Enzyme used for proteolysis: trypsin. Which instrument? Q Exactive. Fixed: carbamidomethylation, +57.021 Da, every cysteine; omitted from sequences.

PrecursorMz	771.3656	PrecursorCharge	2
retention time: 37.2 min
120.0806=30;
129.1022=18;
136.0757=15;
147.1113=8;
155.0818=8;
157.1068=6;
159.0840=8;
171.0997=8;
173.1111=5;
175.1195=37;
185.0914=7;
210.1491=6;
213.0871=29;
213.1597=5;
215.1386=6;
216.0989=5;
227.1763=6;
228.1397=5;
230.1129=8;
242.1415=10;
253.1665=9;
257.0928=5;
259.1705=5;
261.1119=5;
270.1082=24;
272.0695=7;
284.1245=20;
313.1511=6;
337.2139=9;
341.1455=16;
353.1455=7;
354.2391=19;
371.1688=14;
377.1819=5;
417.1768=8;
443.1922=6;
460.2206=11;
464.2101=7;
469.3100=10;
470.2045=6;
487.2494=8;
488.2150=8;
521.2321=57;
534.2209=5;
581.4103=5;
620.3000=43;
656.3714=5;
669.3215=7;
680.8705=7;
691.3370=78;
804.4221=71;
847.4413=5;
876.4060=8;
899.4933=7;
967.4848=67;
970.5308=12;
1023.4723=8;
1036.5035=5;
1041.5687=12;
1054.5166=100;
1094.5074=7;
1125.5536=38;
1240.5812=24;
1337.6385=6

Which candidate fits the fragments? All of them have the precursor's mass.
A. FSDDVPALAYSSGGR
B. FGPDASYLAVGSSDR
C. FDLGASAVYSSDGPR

B - FGPDASYLAVGSSDR. Counting the matched b and y ions gives 1 for A, 15 for B and 1 for C.

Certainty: 99%
Fragment matches: 175.1195 [y_1], 377.1819 [y_3], 464.2101 [y_4], 521.2321 [y_5], 620.3000 [y_6], 691.3370 [y_7], 804.4221 [y_8], 967.4848 [y_9], 1054.5166 [y_10], 1125.5536 [y_11], 1240.5812 [y_12], 1337.6385 [y_13], 669.3215 [y_13²⁺], 417.1768 [b_4], 488.2150 [b_5], 157.1068 [y_1-H2O], 1036.5035 [y_10-H2O], 470.2045 [b_5-H2O], 460.2206 [a_5], 155.0818 [int(GP)], 185.0914 [int(PD-CO)], 213.0871 [int(PD)], 270.1082 [int(GPD)], 284.1245 [int(PDA)], 341.1455 [int(GPDA)], 534.2209 [int(PDASY)], 120.0806 [imm F], 136.0757 [imm Y]